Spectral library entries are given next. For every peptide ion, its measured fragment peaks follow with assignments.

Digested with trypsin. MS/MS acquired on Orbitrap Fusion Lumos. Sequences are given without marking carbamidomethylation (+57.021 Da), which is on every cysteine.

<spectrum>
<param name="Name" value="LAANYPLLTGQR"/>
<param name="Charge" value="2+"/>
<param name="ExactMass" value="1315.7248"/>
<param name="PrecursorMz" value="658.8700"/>
<x>120.081 129.102 133.061 136.076 143.118 147.113 157.133 173.128 175.119 185.128 186.087 201.123 228.134 233.165 242.150 244.093 257.125 262.151 318.145 325.188 336.156 341.219 432.221 461.247 488.250 574.331 653.326 687.414 761.359 768.352 784.467 860.446 867.420 947.530 959.515 962.437 980.505 1061.573 1075.517 1132.609</x>
<int>0.23 0.09 0.05 0.10 0.07 0.07 0.10 0.12 0.07 0.17 0.07 0.06 0.07 0.06 0.06 0.22 0.06 0.06 0.16 0.05 0.06 0.10 0.06 0.09 0.07 0.08 0.08 0.08 0.06 0.16 1.00 0.07 0.16 0.19 0.07 0.06 0.08 0.13 0.06 0.14</int>
<assignment>"" "" "" "immonium Y" "" "" "a2" "" "y1" "b2" "int(AN)" "" "" "" "" "" "int(AAN)" "" "" "" "" "" "" "y4" "int(NYPL)" "y5" "" "y6" "" "" "y7" "" "" "y8" "" "" "" "y9" "" "y10"</assignment>
</spectrum>
Confidence in the match: 99%